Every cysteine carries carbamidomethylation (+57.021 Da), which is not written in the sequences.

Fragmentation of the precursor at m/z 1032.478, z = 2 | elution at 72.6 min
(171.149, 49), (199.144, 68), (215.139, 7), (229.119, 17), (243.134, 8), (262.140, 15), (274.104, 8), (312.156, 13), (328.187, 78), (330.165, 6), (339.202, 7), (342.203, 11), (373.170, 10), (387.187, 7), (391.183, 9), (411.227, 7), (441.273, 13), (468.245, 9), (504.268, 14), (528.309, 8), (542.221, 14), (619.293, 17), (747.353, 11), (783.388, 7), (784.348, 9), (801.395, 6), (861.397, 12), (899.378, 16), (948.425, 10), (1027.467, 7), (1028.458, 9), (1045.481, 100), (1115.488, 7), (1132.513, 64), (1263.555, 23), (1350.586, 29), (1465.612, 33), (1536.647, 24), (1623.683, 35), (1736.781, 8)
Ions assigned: y2 +DK 262.140, y3 +E 391.183, y4 +L 504.268, y5 +D 619.293, y6 +Q 747.353, y7 +N 861.397, y8 +S 948.425, y9 +P 1045.481, y10 +S 1132.513, y11 +M 1263.555, y12 +S 1350.586, y13 +D 1465.612, y14 +A 1536.647, y15 +S 1623.683, y16 +L 1736.781, b2 +VV 199.144, b3 +E 328.187, b4 +L 441.273, b8 801.395, y3-H2O 373.170, y9-H2O 1027.467, y9-NH3 1028.458, y10-NH3 1115.488, b8-H2O 783.388, a2 171.149, int EL-CO 215.139, int VE 229.119, int EL 243.134, int SAD 274.104, int ELS-H2O 312.156, int ELS 330.165, int VEL 342.203, int LSAD 387.187, int PSNQD 542.221
What it could be:
* VVELSADSMSPSNQDLEDK	99%
Explained intensity: 93%
Backbone bonds with an ion: 16 of 18
Termini: one end was not made by the enzyme

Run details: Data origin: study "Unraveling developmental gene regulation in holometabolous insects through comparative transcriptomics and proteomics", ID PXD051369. The sample was prepared from Bombyx mori. Conditions of this sample: material: whole animal; time: egg, freshly laid (white); stage: egg. Protease: trypsin. Instrument and fragmentation method: Orbitrap Exploris 480, HCD.